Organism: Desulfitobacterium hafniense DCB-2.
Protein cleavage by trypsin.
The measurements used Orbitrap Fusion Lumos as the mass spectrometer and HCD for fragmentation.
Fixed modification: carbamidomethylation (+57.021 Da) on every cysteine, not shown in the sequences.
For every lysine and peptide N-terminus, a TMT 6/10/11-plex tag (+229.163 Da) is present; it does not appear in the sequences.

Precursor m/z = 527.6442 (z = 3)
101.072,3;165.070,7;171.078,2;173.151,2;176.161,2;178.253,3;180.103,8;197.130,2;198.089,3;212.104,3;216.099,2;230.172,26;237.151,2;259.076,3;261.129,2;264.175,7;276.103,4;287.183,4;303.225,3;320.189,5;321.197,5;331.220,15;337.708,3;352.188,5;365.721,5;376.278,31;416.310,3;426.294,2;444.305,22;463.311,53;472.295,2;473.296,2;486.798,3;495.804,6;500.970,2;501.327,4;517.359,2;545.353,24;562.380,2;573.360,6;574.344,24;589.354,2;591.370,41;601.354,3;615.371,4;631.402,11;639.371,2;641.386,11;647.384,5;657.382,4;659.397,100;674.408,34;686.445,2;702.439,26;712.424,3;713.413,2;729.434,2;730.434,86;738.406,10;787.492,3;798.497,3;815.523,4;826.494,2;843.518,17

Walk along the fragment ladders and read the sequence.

Charge 3+ and m/z 527.6442 put the neutral mass of the precursor at 1579.911 Da.

y ions read from the C-terminal end; the starting point is water plus a proton (19.018):
y1 376.278: +357.260 = K(+229.16)
y2 463.311: +87.033 = S
y3 591.370: +128.059 = Q
y4 738.406: +147.036 = M(+15.99)
What remains between the final y ion and the whole peptide (MH+)? 842.51 = a stretch of undetermined residues

The b ions, taken from the N-terminus, build up from a proton (1.007):
b1 331.220: +330.213 = T with the terminal +229.16
b2 444.305: +113.085 = L/I
b3 545.353: +101.048 = T
b4 659.397: +114.044 = N
b5 730.434: +71.037 = A
b6 843.518: +113.084 = L/I

Spectrum assigned to TLTNALM(ox)QSK (calc. 1579.901 Da). Telling L from I takes more than these masses.

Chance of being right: 0.99
Fragment annotation:
- y1+, 376.278
- y2+, 463.311
- y3+, 591.370
- y4+, 738.406
- b1+, 331.220
- b2+, 444.305
- b3+, 545.353
- b4+, 659.397
- b5+, 730.434
- b6+, 843.518
- y3-H2O+, 573.360
- y3-NH3+, 574.344
- y3-H2O++, 287.183
- y4-CH4SO+, 674.408
- y5-CH4SO+, 787.492
- b2-H2O+, 426.294
- b4-H2O+, 641.386
- b5-H2O+, 712.424
- b5-NH3+, 713.413
- b6-NH3+, 826.494
- a1+, 303.225
- a2+, 416.310
- a3+, 517.359
- a4+, 631.402
- a5+, 702.439
- a6+, 815.523
- int(TN-H2O), 198.089
- int(TN), 216.099
- int(LM(ox)), 261.129
- int(M(ox)Q), 276.103
- immonium Q, 101.072
- intact tag, 230.172